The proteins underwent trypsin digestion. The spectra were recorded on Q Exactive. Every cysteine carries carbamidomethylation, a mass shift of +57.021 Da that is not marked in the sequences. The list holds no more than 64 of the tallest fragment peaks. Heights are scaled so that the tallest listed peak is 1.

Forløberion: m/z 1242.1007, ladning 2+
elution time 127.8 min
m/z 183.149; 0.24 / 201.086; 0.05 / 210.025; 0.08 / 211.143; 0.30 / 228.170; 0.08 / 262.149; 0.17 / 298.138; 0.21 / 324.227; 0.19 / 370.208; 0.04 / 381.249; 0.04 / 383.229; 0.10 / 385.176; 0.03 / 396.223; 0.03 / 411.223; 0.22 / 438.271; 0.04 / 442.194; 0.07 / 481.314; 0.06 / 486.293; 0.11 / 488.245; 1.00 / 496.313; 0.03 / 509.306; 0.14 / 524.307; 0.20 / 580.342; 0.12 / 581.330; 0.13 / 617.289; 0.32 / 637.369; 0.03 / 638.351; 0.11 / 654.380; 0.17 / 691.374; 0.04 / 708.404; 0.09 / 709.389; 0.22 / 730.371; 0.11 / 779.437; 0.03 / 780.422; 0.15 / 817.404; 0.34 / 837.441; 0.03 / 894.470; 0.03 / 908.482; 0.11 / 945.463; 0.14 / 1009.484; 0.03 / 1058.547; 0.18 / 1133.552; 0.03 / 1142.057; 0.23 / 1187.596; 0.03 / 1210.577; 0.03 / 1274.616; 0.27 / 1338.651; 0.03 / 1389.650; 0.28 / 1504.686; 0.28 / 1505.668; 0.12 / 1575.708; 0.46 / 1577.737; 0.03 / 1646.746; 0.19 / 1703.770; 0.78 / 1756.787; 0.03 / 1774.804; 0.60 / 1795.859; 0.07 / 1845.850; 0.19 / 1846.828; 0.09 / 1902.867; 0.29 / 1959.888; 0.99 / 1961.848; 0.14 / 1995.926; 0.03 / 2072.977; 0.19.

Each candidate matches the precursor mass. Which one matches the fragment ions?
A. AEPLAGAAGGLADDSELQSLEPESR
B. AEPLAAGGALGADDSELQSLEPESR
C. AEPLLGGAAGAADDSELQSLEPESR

Answer C: AEPLLGGAAGAADDSELQSLEPESR. b and y ions matched in the spectrum: 19 for A, 19 for B and 30 for C.

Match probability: 0.99
Interpreted peaks: 183.149 internal PL-CO, 201.086 b2, 211.143 internal PL, 262.149 y2, 298.138 b3, 324.227 internal PLL, 381.249 internal PLLG, 383.229 a4, 411.223 b4, 438.271 internal PLLGG, 488.245 y4, 496.313 a5, 509.306 internal PLLGGA, 524.307 b5, 581.330 b6, 617.289 y5, 638.351 b7, 691.374 b8-H2O, 709.389 b8, 730.371 y6, 780.422 b9, 817.404 y7, 837.441 b10, 908.482 b11, 945.463 y8, 1058.547 y9, 1133.552 y23-NH3^2, 1142.057 y23^2, 1187.596 y10, 1274.616 y11, 1389.650 y12, 1504.686 y13, 1575.708 y14, 1646.746 y15, 1703.770 y16, 1756.787 y17-H2O, 1774.804 y17, 1845.850 y18, 1902.867 y19, 1959.888 y20, 2072.977 y21